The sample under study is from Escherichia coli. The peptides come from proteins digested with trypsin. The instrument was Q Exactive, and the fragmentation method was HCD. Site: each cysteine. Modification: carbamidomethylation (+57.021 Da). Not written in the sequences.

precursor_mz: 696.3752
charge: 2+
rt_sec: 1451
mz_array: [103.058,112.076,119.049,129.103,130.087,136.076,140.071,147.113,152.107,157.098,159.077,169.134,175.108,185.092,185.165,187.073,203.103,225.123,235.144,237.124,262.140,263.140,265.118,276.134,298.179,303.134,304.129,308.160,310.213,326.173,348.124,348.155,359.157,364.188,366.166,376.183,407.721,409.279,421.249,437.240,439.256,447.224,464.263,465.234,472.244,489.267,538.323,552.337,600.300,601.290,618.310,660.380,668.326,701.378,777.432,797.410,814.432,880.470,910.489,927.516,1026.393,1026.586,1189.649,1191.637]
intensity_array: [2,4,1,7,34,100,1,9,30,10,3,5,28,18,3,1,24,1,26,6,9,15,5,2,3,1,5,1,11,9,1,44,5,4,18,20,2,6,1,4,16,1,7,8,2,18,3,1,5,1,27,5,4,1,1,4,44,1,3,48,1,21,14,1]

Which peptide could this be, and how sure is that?
TTYVIK(cr)ELNDK
Est. probability: 0.99

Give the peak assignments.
[(129.103, "y1-18"), (130.087, "y1-17"), (136.076, "imm Y"), (147.113, "y1"), (175.108, "a2"), (185.092, "b2-18"), (203.103, "b2"), (235.144, "int YV-28"), (237.124, "int TY-28"), (262.140, "y2"), (263.140, "int YV"), (265.118, "int TY"), (298.179, "int K(cr)E-28"), (308.160, "int K(cr)E-18"), (310.213, "int IK(cr)"), (326.173, "int K(cr)E"), (348.155, "b3-18"), (359.157, "y3-17"), (364.188, "int TYV"), (366.166, "b3"), (376.183, "y3"), (407.721, "y6^2+"), (409.279, "int VIK(cr)"), (437.240, "a4"), (439.256, "int IK(cr)E"), (447.224, "b4-18"), (464.263, "y7^2+"), (465.234, "b4"), (472.244, "y4-17"), (489.267, "y4"), (538.323, "int VIK(cr)E"), (552.337, "int IK(cr)EL"), (600.300, "y5-18"), (618.310, "y5"), (797.410, "y6-17"), (814.432, "y6"), (910.489, "y7-17"), (927.516, "y7"), (1026.586, "y8"), (1189.649, "y9")]